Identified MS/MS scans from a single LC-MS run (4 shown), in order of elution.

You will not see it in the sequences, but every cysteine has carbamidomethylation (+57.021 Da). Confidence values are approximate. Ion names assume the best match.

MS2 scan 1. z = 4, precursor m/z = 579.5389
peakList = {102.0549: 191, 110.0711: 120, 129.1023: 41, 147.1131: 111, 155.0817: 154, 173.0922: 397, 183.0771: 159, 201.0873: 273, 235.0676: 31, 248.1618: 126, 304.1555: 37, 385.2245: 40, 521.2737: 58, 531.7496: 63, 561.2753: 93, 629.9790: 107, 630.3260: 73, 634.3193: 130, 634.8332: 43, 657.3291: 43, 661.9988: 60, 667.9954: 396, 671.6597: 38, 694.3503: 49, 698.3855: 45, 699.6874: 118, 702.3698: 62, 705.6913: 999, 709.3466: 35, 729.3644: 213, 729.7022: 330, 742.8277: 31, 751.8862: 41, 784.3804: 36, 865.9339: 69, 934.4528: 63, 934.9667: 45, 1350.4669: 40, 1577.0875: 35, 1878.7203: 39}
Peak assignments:
- 147.1131: y1 +K
- 248.1618: y2 +T
- 385.2245: y3 +H
- 521.2737: y9 2+
- 634.3193: y11 2+ +PE
- 629.9790: y16 3+
- 667.9954: y17 3+ +N
- 705.6913: y18 3+ +L
- 729.3644: y19 3+ +A
- 201.0873: b2 +(ac)-SA
- 129.1023: y1-H2O
- 784.3804: y14-NH3 2+
- 183.0771: b2-H2O
- 102.0549: a1
- 173.0922: a2
- 110.0711: immonium H
- 729.7022: y19 3+ isotope
Top hit: (ac)-SALNFRETSPEQRGSEVHTK
Estimated confidence: 90%
Error: -1.6 ppm
Share of listed intensity explained: 74%
Residues the ladder does not order: F5-S9, P10-E11, Q12-V17

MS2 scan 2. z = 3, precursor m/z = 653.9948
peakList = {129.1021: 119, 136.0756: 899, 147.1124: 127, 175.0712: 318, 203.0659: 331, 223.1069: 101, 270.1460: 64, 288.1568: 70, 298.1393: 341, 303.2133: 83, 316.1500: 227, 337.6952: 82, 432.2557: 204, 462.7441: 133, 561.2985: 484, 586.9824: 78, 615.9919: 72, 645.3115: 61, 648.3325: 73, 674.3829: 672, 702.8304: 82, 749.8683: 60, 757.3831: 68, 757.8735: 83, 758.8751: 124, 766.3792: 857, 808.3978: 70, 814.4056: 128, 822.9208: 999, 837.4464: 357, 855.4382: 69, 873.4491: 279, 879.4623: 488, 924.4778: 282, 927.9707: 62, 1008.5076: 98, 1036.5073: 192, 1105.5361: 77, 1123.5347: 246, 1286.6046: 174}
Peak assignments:
- 147.1124: y1 +K
- 303.2133: y2 +R
- 432.2557: y3 +E
- 561.2985: y4 +E
- 674.3829: y5 +L
- 337.6952: y5 2+
- 837.4464: y6 +Y
- 924.4778: y7 +S
- 462.7441: y7 2+
- 766.3792: y13 2+
- 822.9208: y14 2+ +L
- 879.4623: y15 2+ +L
- 203.0659: b2 +DS
- 316.1500: b3 +L
- 873.4491: b9
- 1036.5073: b10 +Y
- 1123.5347: b11 +S
- 1286.6046: b12 +Y
- 129.1021: y1-H2O
- 814.4056: y14-NH3 2+
- 298.1393: b3-H2O
- 855.4382: b9-H2O
- 1105.5361: b11-H2O
- 175.0712: a2
- 288.1568: a3
- 1008.5076: a10
- 136.0756: immonium Y
Top hit: DSLLGRSGSYSYLEERK
Estimated confidence: 99%
Error: -3.7 ppm
Share of listed intensity explained: 89%
Residues the ladder does not order: D1-S2, G5-S9

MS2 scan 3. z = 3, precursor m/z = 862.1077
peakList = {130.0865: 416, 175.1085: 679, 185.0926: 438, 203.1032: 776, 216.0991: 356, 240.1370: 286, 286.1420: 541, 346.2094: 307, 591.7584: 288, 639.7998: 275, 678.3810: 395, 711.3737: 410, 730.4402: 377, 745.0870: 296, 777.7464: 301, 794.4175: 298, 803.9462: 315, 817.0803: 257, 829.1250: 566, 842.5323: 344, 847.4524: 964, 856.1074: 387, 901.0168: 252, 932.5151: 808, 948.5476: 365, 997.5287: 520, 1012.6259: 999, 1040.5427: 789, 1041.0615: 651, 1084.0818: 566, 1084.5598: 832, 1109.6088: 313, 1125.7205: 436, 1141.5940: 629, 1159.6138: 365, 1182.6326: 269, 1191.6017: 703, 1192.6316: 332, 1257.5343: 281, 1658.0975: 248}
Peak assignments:
- 346.2094: y3 +AQK
- 842.5323: y7
- 1012.6259: y9 +GL
- 1125.7205: y10 +I
- 803.9462: y14 2+
- 847.4524: y15 2+ +S
- 932.5151: y17 2+ +GL
- 1040.5427: y19 2+ +SE
- 1084.0818: y20 2+ +S
- 1191.6017: y22 2+ +TN
- 203.1032: b2 +TT
- 130.0865: y1-NH3
- 1159.6138: y22-CH4SO 2+
- 185.0926: b2-H2O
- 286.1420: b3-H2O
- 175.1085: a2
- 856.1074: prec-H2O 3+
- 216.0991: internal TN
Top hit: TTTNSSEGLSM(ox)GNYIGLINRIAQK
Estimated confidence: 90%
Error: +1.9 ppm
Share of listed intensity explained: 55%
Residues the ladder does not order: T3-N4, S6-E7, G8-L9, M11-Y14, G16-L17, I18-I21, A22-K24

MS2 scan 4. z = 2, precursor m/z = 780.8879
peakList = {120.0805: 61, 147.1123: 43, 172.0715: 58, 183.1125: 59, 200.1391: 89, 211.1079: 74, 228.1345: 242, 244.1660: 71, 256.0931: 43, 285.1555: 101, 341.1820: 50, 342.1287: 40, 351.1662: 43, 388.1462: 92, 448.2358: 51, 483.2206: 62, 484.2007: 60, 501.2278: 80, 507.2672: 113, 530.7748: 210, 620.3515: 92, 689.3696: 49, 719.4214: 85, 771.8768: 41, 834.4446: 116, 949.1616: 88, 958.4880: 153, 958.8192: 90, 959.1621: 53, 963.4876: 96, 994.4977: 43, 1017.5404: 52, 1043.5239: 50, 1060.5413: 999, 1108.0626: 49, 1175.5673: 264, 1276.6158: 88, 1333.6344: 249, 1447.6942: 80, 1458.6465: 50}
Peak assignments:
- 351.1662: y3 +NAF
- 507.2672: y4 +R
- 620.3515: y5 +I
- 719.4214: y6 +V
- 834.4446: y7 +D
- 963.4876: y8 +E
- 1060.5413: y9 +P
- 530.7748: y9 2+
- 1175.5673: y10 +D
- 1276.6158: y11 +T
- 1333.6344: y12 +G
- 228.1345: b2 +LN
- 285.1555: b3 +G
- 501.2278: b5 +TD
- 1043.5239: y9-NH3
- 211.1079: b2-NH3
- 483.2206: b5-H2O
- 484.2007: b5-NH3
- 200.1391: a2
- 771.8768: prec-H2O 2+
- 172.0715: internal NG
- 342.1287: internal DPE
- 388.1462: internal NGTD
- 120.0805: immonium F
Top hit: LNGTDPEDVIRNAF
Estimated confidence: 99%
Error: +2.1 ppm
Share of listed intensity explained: 77%
Residues the ladder does not order: L1-N2, N12-F14

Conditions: Species: Homo sapiens. MS2 fragmentation method: HCD.